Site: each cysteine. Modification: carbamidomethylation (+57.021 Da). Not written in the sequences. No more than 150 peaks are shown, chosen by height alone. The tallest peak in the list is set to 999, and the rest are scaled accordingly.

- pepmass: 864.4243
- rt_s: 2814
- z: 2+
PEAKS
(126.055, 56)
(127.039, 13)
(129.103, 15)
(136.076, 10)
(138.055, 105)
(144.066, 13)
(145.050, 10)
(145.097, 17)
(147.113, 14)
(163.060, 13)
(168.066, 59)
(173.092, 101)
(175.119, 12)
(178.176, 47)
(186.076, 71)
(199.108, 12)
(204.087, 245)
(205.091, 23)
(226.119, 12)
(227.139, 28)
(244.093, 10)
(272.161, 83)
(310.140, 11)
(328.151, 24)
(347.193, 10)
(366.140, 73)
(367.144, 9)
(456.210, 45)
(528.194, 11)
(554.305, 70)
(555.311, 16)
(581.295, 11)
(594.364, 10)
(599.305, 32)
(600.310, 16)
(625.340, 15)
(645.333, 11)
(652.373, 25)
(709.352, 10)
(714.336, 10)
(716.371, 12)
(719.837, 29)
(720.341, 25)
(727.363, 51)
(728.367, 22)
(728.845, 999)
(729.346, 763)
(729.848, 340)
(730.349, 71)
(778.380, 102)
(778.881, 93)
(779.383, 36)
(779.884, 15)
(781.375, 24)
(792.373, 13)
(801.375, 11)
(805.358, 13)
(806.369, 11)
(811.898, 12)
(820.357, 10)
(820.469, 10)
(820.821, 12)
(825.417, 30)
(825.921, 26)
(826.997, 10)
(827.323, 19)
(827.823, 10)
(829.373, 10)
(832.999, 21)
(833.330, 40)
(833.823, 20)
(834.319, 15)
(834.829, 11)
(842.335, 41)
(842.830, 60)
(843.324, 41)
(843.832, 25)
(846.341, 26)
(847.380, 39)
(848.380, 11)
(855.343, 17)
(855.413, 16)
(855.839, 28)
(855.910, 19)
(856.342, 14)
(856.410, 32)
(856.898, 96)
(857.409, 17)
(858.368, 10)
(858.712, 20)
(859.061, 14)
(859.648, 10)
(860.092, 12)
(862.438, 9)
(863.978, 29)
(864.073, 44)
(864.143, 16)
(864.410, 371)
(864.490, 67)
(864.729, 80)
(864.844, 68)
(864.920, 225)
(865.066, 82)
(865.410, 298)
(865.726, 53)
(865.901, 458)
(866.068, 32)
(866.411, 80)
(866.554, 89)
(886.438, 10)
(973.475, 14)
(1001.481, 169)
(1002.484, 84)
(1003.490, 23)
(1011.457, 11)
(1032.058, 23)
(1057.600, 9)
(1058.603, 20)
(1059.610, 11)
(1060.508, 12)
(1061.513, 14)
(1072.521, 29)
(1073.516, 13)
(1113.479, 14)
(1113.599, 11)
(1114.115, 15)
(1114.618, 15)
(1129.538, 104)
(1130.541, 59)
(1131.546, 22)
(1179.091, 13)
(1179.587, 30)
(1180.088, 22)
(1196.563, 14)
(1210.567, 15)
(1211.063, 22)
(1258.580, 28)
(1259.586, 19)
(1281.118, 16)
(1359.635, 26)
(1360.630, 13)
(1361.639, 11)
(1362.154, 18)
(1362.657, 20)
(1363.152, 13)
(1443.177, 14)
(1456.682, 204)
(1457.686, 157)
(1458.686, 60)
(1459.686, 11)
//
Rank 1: TAVPTEGAPVEEAEAEK
Confidence in the match: confident
Modified residues: none
Calculated monoisotopic mass: 1726.8261 Da
Error: +4.6 ppm
Intensity explained: 50%
Bond coverage: 10 of 16
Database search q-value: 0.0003
Observed mass: 1726.834 Da
Residues whose order the peaks leave open: T1-A2, P9-V10, E11-E14, A15-E16
Ions assigned: 129.10 = y1-H2O, 145.10 = a2, 147.11 = y1, 173.09 = b2, 199.11 = int(PT), 226.12 = int(GAP), 272.16 = b3, 310.14 = int(PTE-H2O), 328.15 = int(PTE), 347.19 = y3, 456.21 = int(PTEGA), 581.30 = b6-H2O, 599.31 = b6, 600.31 = b6 isotope, 709.35 = b8-H2O, 719.84 = y14-H2O++, 720.34 = y14-H2O++ isotope, 727.36 = b8, 728.37 = b8 isotope, 728.85 = y14++, 729.35 = y14++ isotope, 729.85 = y14++ 2nd isotope, 730.35 = y14++ 3rd isotope, 778.38 = y15++, 778.88 = y15++ isotope, 779.38 = y15++ 2nd isotope, 779.88 = y15++ 3rd isotope, 805.36 = y7, 855.41 = prec-H2O++, 855.91 = prec-NH3++, 856.41 = prec-NH3++ isotope, 1001.48 = y9, 1002.48 = y9 isotope, 1003.49 = y9 2nd isotope, 1072.52 = y10, 1073.52 = y10 isotope, 1129.54 = y11, 1130.54 = y11 isotope, 1131.55 = y11 2nd isotope, 1258.58 = y12, 1259.59 = y12 isotope, 1359.64 = y13, 1360.63 = y13 isotope, 1361.64 = y13 2nd isotope, 1456.68 = y14, 1457.69 = y14 isotope, 1458.69 = y14 2nd isotope, 1459.69 = y14 3rd isotope

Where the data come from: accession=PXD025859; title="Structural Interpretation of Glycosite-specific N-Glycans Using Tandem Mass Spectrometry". The sample: organism: Mus musculus; material: brain; treatment: sialidase. Enzymatic digestion was performed using trypsin. The peptide ions were fragmented by HCD; the mass spectrometer was Orbitrap Fusion Lumos.